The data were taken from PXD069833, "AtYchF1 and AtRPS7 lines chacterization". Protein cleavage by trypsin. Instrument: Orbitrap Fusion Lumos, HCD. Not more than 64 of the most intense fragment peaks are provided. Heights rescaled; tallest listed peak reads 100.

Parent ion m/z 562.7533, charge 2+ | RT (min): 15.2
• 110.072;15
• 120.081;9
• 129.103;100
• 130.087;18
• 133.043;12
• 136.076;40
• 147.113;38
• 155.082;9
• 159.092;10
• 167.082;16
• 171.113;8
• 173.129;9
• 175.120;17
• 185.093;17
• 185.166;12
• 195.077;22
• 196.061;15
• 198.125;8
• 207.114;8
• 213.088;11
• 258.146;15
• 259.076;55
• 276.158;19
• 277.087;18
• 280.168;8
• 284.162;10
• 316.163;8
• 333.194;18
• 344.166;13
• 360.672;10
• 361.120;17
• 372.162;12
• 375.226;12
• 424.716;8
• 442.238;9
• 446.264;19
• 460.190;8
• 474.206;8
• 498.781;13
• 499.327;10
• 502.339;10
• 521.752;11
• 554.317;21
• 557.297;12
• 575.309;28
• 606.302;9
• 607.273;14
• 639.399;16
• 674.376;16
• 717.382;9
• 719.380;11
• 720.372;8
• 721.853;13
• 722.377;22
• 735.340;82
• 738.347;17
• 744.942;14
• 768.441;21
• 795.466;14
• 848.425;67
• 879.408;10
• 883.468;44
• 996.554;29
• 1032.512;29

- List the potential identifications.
  EM(+15.99)IC(+57.02)EAVEK (0.99)

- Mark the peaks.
  147.11 y1; 276.16 y2; 375.23 y3; 446.26 y4; 575.31 y5; 735.34 y6; 848.43 y7; 424.72 y7++; 277.09 b2; 129.10 y1-H2O; 130.09 y1-NH3; 258.15 y2-H2O; 557.30 y5-H2O; 213.09 b2-CH4SO; 259.08 b2-H2O; 372.16 b3-H2O; 361.12 internal C(+57.02)EA; 460.19 internal C(+57.02)EAV; 474.21 internal IC(+57.02)EA; 133.04 immonium C(cam)

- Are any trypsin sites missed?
  Missed cleavages: none.